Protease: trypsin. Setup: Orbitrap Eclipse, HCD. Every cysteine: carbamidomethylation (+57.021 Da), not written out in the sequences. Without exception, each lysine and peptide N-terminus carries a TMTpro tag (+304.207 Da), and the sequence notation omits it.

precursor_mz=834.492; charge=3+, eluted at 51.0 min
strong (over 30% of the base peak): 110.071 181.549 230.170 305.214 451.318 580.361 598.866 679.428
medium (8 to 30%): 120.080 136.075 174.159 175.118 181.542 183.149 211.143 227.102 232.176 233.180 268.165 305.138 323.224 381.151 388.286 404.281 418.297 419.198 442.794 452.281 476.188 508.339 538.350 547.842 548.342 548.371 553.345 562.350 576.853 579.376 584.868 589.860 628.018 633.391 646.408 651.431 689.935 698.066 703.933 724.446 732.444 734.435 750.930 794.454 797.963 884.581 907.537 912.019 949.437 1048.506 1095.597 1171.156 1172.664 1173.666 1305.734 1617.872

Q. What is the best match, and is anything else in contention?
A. FKPNTPIGMLDVEK
Estimated confidence: 0.99
Competing matches: none in contention

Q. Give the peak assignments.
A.
  120.080 immonium F
  183.149 int. PI-28
  211.143 int. PI
  268.165 int. PIG
  305.214 tag ion
  442.794 b2^2+
  451.318 y1
  452.281 b1
  548.342 b4^2+
  562.350 y2-18
  580.361 y2
  589.860 b5-18^2+
  598.866 b5^2+
  679.428 y3
  703.933 b7^2+
  732.444 b8^2+
  794.454 y4
  797.963 b9^2+
  884.581 b2
  907.537 y5
  912.019 b11^2+
  1095.597 y7
  1305.734 y9
  1617.872 y12

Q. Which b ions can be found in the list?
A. b1, b2, b4, b5, b7, b8, b9 and b11.